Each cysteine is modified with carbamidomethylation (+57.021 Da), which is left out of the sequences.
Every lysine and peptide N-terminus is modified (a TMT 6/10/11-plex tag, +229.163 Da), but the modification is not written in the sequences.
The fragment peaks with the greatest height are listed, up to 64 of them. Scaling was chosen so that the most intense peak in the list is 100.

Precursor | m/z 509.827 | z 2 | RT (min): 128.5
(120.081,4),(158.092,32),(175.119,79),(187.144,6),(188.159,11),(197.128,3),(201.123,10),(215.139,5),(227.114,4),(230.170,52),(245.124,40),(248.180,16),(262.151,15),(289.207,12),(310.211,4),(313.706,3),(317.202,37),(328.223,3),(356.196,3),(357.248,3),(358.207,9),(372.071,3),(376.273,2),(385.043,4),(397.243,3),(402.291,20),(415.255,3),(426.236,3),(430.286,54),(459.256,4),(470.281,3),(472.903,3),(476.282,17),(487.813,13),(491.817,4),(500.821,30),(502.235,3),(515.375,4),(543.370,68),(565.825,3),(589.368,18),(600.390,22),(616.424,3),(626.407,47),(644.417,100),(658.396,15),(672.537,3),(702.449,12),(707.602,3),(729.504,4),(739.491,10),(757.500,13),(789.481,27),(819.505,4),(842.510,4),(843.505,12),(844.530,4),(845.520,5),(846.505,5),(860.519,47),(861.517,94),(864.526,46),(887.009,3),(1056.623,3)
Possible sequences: {"SILTISR": "firm"}
PTMs: only the fixed ones
Backbone bonds with an ion: 6 of 6
Protein match: Methionine--tRNA ligase, cytoplasmic (MARS1, P56192)
Neutral mass: 1017.639 Da
Peaks accounted for: y1+ +R = 175.119 | y2+ +S = 262.151 | y4+ +TI = 476.282 | y5+ +L = 589.368 | y6+ +I = 702.449 | b1+ +S = 317.202 | b2+ +I = 430.286 | b3+ +L = 543.370 | b4+ +T = 644.417 | b5+ +I = 757.500 | b6+ +S = 844.530 | y1-NH3+ = 158.092 | y2-NH3+ = 245.124 | y3-NH3+ = 358.207 | y4-NH3+ = 459.256 | b4-H2O+ = 626.407 | b5-H2O+ = 739.491 | a1+ = 289.207 | a2+ = 402.291 | a3+ = 515.375 | a4+ = 616.424 | a5+ = 729.504 | prec-H2O++ = 500.821 | int(LT-CO) = 187.144 | int(LT-H2O) = 197.128 | int(IS) = 201.123 | int(LT) = 215.139 | int(ILT-H2O) = 310.211 | int(ILT) = 328.223 | int(LTIS) = 415.255 | cleaved tag = 230.170

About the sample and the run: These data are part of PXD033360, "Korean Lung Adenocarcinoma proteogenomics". The sample derives from Homo sapiens. Recorded for this sample: material: lung tissue; clinical group: never-smoker lung adenocarcinoma without EGFR or ALK alteration; extract: tryptic peptides, high-pH reversed-phase fraction, global proteome; fraction: 19. The digest was prepared with trypsin. Instrument: Q Exactive (fragmentation by HCD).